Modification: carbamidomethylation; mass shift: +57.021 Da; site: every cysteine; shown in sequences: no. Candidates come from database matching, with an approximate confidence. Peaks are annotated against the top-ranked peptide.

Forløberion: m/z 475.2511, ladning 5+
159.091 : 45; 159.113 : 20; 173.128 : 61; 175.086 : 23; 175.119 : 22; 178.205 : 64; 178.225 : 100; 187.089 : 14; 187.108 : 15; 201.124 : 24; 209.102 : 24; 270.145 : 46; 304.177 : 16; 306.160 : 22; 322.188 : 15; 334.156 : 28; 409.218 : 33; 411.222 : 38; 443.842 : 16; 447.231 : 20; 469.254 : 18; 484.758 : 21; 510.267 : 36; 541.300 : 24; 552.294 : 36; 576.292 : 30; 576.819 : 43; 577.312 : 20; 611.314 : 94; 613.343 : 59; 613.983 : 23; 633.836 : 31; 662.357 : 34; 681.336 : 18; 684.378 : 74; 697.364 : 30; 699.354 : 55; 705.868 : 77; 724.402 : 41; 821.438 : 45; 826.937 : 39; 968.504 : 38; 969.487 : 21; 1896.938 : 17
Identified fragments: {"159.091": "immonium W", "159.113": "a2", "173.128": "int. TV-CO", "175.119": "y1", "187.108": "b2", "201.124": "int. TV", "209.102": "int. HA", "270.145": "b3-H2O", "306.160": "int. FW-CO", "334.156": "int. FW", "411.222": "y7 2+", "469.254": "int. ALFH", "484.758": "y8 2+", "541.300": "y9 2+", "576.292": "int. FWK(+114.04)", "576.819": "y10 2+", "613.343": "y5", "633.836": "y11 2+", "662.357": "y12 2+", "684.378": "y6", "705.868": "y13 2+", "821.438": "y7", "826.937": "y14 2+", "968.504": "y8"}
Likeliest peptide: VSTVFWK(+114.04)SGNALFHASTLHR
Assignment confidence: 0.99
Formula: C108H162N32O29 | Error: +0.2 ppm | Backbone bonds with an ion: 12 of 19 | Precursor neutral mass: 2371.219 Da | Order taken from the database: V1-S2, T3-W6, S16-H19

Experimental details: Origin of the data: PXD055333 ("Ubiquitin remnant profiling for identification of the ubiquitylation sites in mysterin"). Biological source: Homo sapiens. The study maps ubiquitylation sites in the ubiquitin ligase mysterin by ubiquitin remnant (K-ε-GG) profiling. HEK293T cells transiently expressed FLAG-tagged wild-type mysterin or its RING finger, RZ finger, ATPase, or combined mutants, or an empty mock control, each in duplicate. Sample conditions: strain: HEK293T; material: cells; genotype: mysterin ATPase mutant (K2426A/K2775A) overexpression; extract: K-ε-GG ubiquitin remnant peptide enrichment. The peptides result from digestion with trypsin. Setup: Orbitrap Fusion Lumos, HCD.